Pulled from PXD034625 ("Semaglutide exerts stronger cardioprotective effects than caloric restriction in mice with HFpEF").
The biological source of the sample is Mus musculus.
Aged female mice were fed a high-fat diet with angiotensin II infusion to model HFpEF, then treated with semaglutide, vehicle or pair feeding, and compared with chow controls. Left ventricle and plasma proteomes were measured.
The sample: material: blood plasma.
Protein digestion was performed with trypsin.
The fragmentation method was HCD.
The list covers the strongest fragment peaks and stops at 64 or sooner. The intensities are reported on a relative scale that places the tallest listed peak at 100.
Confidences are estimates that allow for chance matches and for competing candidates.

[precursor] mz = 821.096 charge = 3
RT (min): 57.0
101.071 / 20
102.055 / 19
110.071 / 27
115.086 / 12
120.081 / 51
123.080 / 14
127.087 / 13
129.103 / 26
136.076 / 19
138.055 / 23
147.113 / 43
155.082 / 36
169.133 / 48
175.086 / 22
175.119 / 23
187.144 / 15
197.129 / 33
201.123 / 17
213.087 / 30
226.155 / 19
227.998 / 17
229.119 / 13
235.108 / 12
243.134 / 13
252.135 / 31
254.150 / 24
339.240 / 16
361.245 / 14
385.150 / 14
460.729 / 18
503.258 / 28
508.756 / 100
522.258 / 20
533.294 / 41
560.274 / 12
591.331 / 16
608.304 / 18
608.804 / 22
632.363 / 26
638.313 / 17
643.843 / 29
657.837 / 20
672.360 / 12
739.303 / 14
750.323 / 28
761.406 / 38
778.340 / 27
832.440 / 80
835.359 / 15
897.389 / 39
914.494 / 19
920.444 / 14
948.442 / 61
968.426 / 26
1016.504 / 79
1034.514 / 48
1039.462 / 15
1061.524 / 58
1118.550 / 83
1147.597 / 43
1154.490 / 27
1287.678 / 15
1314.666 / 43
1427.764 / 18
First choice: GPDEEHLGILGPVIW[+15.9949]AEVGDTIK [90%]
Modifications: oxidation on W15 | Calculated mass: 2460.2537 Da | Matched intensity: 66% | Cleavages seen: 15 of 22 | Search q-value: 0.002 | Species: Mus musculus | Residues whose order the peaks leave open: G1-P2, D3-L7, G19-D20, T21-I22
Annotation: 102.055 [E immonium], 110.071 [H immonium], 127.087 [a2], 129.103 [y1-H2O], 147.113 [y1], 155.082 [b2], 169.133 [internal PV-CO], 197.129 [internal PV], 201.123 [internal EV-CO], 213.087 [internal PD], 229.119 [internal EV], 254.150 [internal GPV], 361.245 [y3], 508.756 [y9-H2O++], 522.258 [b10-H2O++], 533.294 [y5], 608.304 [b12++], 608.804 [b12++ 13C], 632.363 [y6], 657.837 [b13++], 672.360 [y12++], 761.406 [y7], 778.340 [b7], 832.440 [y8], 835.359 [b8], 920.444 [a9], 948.442 [b9], 1016.504 [y9-H2O], 1034.514 [y9], 1061.524 [b10], 1118.550 [b11], 1147.597 [y10], 1314.666 [b13], 1427.764 [b14]